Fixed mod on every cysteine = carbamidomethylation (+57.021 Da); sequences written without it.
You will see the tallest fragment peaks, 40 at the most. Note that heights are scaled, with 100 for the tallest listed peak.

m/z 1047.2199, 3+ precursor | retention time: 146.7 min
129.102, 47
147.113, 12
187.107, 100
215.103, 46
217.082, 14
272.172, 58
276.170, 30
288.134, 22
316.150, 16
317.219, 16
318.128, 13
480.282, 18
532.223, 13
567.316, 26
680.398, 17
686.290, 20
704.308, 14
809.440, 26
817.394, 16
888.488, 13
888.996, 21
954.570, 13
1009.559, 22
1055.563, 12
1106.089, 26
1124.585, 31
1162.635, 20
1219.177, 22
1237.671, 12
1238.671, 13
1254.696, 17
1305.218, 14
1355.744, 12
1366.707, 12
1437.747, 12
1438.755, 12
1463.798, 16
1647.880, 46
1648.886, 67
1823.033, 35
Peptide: DVTDTTALITWFKPLAEIDSIELSYGIK
Confidence: 99%
Modifications: none
Theoretical neutral mass: 3138.6376 Da
Error: +0.1 ppm
Explained intensity: 73%
Protein match: Tenascin (Tnc, Q80YX1)
Location: 813-840
Protein's organism: Mus musculus
Precursor neutral mass: 3138.638 Da
Order not shown by the fragments: D1-V2, D4-T5, T6-A7, I9-F12, P14-L15, S20-I21, G26-I27
Explained peaks:
* 147.11 = y(1)
* 317.22 = y(3)
* 480.28 = y(4)
* 567.32 = y(5)
* 680.40 = y(6)
* 809.44 = y(7)
* 1009.56 = y(9)
* 1124.59 = y(10)
* 1237.67 = y(11)
* 1366.71 = y(12)
* 1437.75 = y(13)
* 1647.88 = y(15)
* 888.49 = y(16)(2+)
* 215.10 = b(2)
* 316.15 = b(3)
* 532.22 = b(5)
* 704.31 = b(7)
* 817.39 = b(8)
* 129.10 = y(1)-H2O
* 187.11 = a(2)
* 217.08 = int(TD)
* 276.17 = int(FK)
* 288.13 = int(TW)
* 318.13 = int(TDT)
* 889.00 = y(16)(2+) M+1
* 1238.67 = y(11) M+1
* 1438.76 = y(13) M+1
* 1648.89 = y(15) M+1

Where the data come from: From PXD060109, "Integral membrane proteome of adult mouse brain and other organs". Sample source (organism): Mus musculus. Proteolysis was carried out with trypsin.